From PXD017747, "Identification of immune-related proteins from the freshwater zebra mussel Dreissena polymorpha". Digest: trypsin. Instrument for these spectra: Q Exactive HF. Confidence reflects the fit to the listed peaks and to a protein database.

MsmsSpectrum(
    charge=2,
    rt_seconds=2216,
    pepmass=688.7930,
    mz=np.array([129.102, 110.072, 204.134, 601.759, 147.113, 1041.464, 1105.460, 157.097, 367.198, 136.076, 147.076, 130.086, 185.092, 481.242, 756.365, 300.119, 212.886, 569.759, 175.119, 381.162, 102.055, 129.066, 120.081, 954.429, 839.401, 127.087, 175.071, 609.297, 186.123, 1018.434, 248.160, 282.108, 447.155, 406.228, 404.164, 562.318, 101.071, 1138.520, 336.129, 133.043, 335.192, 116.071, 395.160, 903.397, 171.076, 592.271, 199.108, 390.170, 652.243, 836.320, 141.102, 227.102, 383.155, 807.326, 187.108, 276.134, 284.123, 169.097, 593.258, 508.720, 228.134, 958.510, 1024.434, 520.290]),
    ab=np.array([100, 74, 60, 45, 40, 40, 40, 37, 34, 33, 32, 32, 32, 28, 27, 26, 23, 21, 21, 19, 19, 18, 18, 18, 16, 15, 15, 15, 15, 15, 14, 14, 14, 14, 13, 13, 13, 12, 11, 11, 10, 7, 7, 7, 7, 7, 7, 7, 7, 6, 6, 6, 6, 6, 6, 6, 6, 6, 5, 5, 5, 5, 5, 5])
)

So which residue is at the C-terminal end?
It is lysine (K).

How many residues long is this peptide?
Residues: 12.

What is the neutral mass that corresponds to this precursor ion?
Using (m/z − 1.00728) × 2, the mass is 1375.571 Da.

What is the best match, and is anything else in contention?
SSPSDM[Oxidation]FQNYGK 0.99

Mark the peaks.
{"Imm-Q": 101.071, "Imm-F": 120.081, "y1-H2O+": 129.102, "y1-NH3+": 130.086, "Imm-Y": 136.076, "a2+": 147.076, "y1+": 147.113, "b2+": 175.071, "y2-H2O+": 186.123, "y2-NH3+": 187.108, "y2+": 204.134, "internal PSD-H2O": 282.108, "internal PSD": 300.119, "y3+": 367.198, "internal PSDM[Oxidation]": 447.155, "y4+": 481.242, "y10-CH4SO++": 569.759, "y5-NH3+": 592.271, "y10++": 601.759, "y5+": 609.297, "y6+": 756.365, "y7-CH4SO+": 839.401, "y7+": 903.397, "y8-CH4SO+": 954.429, "y8+": 1018.434, "y9-CH4SO+": 1041.464, "y9+": 1105.460, "y10-CH4SO+": 1138.520}